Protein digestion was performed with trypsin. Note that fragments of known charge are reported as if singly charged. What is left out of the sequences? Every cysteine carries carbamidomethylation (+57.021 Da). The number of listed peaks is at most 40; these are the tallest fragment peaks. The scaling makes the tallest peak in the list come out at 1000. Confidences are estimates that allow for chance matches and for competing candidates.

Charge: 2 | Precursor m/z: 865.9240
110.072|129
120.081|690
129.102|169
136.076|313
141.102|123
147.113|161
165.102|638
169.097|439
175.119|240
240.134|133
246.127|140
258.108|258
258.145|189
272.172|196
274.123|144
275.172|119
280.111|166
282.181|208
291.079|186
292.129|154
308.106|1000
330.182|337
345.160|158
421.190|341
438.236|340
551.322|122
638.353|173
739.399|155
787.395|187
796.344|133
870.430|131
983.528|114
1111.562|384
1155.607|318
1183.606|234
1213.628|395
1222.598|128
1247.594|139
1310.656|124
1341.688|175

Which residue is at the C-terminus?
Lysine, i.e. K.

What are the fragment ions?
imm(F) at 120.081 | y1-H2O at 129.102 | imm(Y) at 136.076 | y1 at 147.113 | internal CL-CO at 246.127 | y2-NH3 at 258.145 | internal CL at 274.123 | y2 at 275.172 | a2 at 280.111 | internal YQ at 292.129 | b2 at 308.106 | internal CLA at 345.160 | b3 at 421.190 | y3 at 438.236 | y4 at 551.322 | y5 at 638.353 | y6 at 739.399 | y10 at 1111.562 | y11-NH3 at 1222.598 | y12 at 1310.656

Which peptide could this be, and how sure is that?
FCLAQGDSLTSIYQK - confident, 99%

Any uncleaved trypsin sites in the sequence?
None.

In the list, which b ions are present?
b2 and b3.

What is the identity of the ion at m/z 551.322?
That's y4 at m/z 551.322, in other words the last 4 residues (IYQK), charge 1+.

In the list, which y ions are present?
y1, y2, y3, y4, y5, y6, y10 and y12.